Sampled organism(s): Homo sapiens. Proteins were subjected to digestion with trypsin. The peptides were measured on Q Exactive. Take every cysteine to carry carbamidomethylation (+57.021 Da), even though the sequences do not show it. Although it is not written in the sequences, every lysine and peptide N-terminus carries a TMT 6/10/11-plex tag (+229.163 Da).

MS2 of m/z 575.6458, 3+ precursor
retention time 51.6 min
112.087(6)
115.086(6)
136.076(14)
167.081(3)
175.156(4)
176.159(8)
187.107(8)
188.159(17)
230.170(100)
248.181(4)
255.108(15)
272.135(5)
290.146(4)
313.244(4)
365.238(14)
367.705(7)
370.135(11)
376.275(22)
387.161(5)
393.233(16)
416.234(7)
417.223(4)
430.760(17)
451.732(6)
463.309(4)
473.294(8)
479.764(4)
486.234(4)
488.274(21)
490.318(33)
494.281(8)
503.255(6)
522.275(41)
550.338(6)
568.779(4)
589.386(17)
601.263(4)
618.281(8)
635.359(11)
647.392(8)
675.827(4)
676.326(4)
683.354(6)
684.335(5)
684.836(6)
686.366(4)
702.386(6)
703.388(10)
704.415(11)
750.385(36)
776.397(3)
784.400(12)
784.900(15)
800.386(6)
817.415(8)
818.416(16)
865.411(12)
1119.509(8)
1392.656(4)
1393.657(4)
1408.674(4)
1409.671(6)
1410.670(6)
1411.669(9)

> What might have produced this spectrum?
YEIDDRDVNK
Confidence: 99%

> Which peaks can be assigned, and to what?
ion	m/z
immonium R-NH3	112.087
immonium Y	136.076
intact tag	230.170
internal DR	272.135
a1	365.238
y1	376.275
internal DDR	387.161
b1	393.233
y5²⁺	430.760
y2-NH3	473.294
y6-NH3²⁺	479.764
y6²⁺	488.274
y2	490.318
a2	494.281
b2	522.275
b7²⁺	568.779
y3	589.386
b3	635.359
y4	704.415
b4	750.385
b5	865.411
b7-NH3	1119.509

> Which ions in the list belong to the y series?
y1, y2, y3, y4, y5 and y6.

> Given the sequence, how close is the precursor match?
The error is +0.5 ppm, given a calculated m/z of 575.6455.